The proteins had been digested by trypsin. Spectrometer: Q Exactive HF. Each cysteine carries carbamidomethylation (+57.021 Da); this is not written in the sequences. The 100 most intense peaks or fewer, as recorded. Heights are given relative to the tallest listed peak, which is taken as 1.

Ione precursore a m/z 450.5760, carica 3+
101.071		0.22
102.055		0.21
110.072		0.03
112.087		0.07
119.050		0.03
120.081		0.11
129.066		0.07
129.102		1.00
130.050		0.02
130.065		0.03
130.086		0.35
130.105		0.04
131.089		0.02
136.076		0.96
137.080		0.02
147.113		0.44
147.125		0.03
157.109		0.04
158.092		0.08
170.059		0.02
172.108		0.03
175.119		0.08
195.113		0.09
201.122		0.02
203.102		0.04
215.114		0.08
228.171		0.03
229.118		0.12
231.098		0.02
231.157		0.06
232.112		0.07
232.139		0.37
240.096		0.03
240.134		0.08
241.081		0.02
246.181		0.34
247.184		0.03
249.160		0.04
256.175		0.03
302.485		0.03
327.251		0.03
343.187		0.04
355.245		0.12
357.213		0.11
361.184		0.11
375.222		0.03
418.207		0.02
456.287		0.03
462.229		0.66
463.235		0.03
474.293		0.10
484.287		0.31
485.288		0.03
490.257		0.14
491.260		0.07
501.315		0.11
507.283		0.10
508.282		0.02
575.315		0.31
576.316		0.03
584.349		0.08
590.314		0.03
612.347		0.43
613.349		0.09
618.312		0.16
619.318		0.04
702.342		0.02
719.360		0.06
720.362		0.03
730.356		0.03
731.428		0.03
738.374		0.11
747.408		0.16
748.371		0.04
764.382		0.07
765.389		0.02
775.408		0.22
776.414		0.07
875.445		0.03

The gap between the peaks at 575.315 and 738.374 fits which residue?
Gap of 163.059 observed, consistent with residue mass 163.063 for tyrosine (Y).

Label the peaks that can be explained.
101.071 is imm Q | 102.055 is imm E | 112.087 is imm R-NH3 | 136.076 is imm Y | 137.080 is imm Y isotope | 157.109 is y1-H2O | 158.092 is y1-NH3 | 175.119 is y1 | 201.122 is int(VE-CO) | 203.102 is int(TE-CO) | 215.114 is y2-NH3 | 229.118 is int(VE) | 231.098 is int(TE) | 232.139 is y2 | 256.175 is b2 | 327.251 is a3 | 355.245 is b3 | 361.184 is y3 | 462.229 is y4 | 463.235 is y4 isotope | 484.287 is b4 | 485.288 is b4 isotope | 575.315 is y5 | 576.316 is y5 isotope | 584.349 is a5 | 612.347 is b5 | 613.349 is b5 isotope | 738.374 is y6 | 747.408 is a6 | 775.408 is b6 | 776.414 is b6 isotope

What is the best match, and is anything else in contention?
{"RVVEQYITEGR": 0.99}
Likely also present: RWFQEKVEVK/3 at m/z 450.25, with 147.113 is y1 | 246.181 is y2 | 343.187 is b2 | 375.222 is y3 | 474.293 is y4 | 490.257 is b3 | 618.312 is b4 | 731.428 is y6 | 875.445 is b6